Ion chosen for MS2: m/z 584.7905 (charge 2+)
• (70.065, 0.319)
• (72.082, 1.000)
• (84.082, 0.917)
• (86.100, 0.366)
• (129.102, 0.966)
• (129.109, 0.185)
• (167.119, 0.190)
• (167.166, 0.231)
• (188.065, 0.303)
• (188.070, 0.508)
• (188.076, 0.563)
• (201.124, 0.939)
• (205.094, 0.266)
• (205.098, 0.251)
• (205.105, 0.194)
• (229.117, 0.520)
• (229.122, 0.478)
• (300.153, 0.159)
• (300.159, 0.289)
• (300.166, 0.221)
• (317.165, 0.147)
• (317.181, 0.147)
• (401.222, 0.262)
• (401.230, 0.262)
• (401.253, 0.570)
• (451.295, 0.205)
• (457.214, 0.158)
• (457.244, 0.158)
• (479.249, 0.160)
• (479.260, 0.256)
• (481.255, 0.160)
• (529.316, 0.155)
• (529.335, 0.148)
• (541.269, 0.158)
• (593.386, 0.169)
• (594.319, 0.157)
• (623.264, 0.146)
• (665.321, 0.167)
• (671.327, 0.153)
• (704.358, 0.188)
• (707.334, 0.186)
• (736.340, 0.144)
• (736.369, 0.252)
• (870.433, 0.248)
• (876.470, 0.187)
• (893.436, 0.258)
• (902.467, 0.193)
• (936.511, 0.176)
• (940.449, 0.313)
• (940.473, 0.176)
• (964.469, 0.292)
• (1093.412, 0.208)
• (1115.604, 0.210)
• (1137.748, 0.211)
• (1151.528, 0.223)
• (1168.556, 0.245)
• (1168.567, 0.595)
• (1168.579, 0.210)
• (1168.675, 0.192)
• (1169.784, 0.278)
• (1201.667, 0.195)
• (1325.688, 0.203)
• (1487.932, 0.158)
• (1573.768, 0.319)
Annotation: 72.082: V immonium, 201.124: a2, 1168.567: precursor, 229.117: b2, 940.449: y7, 964.469: b8, 205.098: y1, 300.166: y2-H2O, 704.358: b6, 300.153: b3
Assignment: VEAFEKM(ox)LW [0.95]
Mods: oxidation on M7
Molecular formula: C55H81N11O15S
Precursor error: +2.6 ppm
Cleavages seen: 4 of 8
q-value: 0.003
Stretches of unproven order: V1-E2, F4-K6, M7-L8

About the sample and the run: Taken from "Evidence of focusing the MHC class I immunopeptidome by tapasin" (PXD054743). The sample is from Homo sapiens. The sample: strain: LCL 721.220; material: B-lymphoblast cell line; genotype: HLA-B*44:02 with tapasin; extract: MHC class I immunoaffinity purified peptides, acid eluted; fraction: 5. Digestion protocol: none (no protease). MS/MS acquired on TripleTOF 5600.